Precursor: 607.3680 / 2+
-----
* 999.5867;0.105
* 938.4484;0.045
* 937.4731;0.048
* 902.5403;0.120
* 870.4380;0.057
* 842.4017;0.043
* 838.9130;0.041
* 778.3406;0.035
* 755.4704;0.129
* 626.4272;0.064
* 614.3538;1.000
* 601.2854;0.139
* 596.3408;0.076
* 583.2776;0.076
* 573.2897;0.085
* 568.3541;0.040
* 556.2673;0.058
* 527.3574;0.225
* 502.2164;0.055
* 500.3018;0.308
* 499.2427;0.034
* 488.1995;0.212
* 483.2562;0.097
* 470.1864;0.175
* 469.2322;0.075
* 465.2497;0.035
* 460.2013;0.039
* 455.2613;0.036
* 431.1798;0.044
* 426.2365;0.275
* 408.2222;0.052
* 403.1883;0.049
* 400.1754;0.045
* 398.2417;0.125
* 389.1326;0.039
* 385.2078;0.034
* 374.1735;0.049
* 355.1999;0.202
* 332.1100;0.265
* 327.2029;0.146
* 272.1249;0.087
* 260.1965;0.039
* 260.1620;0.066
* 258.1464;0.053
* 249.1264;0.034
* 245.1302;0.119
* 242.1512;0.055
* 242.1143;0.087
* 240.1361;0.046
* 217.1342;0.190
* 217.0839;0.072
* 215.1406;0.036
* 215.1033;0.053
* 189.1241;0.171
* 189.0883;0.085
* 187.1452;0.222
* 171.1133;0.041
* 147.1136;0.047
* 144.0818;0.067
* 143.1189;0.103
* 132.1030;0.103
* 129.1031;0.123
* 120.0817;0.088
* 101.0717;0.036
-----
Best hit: TLPFEVPGLIK, probability 0.99
Explained intensity: 23%
Backbone bonds with an ion: 7 of 10
Precursor neutral mass: 1212.721 Da
Peptide ends: one end was not made by the enzyme
Annotated peaks:
120.0817	immonium F
129.1031	y(1)-H2O
147.1136	y(1)
187.1452	a(2)
215.1406	b(2)
260.1965	y(2)
374.1735	int PFE
500.3018	y(9)++
527.3574	y(5)
626.4272	y(6)
755.4704	y(7)
902.5403	y(8)
999.5867	y(9)

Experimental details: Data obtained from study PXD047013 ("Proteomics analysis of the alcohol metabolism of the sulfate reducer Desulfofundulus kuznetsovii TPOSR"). Organism of origin: Desulfofundulus sp. TPOSR. Sample conditions: strain: TPOSR (DSM 110707); genome: GCF_011393055.1; material: cells; treatment: methanol (20 mM) as electron donor; time: mid-exponential phase. Peptides were produced with trypsin as the protease. Run on Orbitrap Exploris 480, fragmented with HCD.